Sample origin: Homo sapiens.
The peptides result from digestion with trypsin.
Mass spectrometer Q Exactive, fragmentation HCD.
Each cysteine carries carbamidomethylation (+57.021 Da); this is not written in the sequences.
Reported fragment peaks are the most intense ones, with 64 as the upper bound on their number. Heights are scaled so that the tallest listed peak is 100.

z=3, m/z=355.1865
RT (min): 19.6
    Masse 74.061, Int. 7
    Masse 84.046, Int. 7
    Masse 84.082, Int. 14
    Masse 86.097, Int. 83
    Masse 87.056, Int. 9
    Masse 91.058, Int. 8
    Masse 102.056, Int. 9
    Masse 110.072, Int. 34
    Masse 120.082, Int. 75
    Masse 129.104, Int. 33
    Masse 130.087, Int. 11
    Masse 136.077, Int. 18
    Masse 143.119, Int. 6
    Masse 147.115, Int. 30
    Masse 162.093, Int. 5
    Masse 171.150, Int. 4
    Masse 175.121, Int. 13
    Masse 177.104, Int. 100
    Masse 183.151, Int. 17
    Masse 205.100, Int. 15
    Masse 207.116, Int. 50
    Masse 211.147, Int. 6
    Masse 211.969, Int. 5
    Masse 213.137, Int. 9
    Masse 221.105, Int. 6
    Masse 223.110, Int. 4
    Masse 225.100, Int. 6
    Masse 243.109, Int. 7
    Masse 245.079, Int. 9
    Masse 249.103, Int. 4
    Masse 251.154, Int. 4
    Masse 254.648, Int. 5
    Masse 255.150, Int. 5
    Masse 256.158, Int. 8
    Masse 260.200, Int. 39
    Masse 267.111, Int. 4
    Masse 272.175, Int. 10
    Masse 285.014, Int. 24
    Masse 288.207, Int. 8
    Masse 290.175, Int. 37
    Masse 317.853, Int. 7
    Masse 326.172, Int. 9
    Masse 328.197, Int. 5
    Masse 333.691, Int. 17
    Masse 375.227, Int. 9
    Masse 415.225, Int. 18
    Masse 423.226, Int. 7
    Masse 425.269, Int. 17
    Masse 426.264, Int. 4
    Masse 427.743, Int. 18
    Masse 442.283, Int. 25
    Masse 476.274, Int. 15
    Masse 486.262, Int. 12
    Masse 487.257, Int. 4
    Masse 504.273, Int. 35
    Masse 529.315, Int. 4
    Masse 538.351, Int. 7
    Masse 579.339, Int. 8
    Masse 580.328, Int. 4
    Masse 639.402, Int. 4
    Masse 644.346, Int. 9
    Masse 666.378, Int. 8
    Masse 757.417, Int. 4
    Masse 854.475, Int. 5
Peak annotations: 175.121 (y1 +R), 272.175 (y2 +P), 442.283 (y4 +GL), 579.339 (y5 +H), 290.175 (y5²⁺), 666.378 (y6 +S), 333.691 (y6²⁺), 415.225 (y7²⁺ +Y), 255.150 (y2-NH3), 207.116 (a2), 86.097 (imm(L/I)), 110.072 (imm(H)), 120.082 (imm(F)), 136.077 (imm(Y))
Peptide: SFYSHGLPR (prob. 99%)
Elemental formula: C49H70N14O13; Calculated mass: 1062.5247 Da; Error: +12.2 ppm; Matched intensity: 40%; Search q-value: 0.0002; Organism: Homo sapiens; Measured neutral mass: 1062.538 Da; Termini: one end was not made by the enzyme; Stretches of unproven order: S1-F2, G6-L7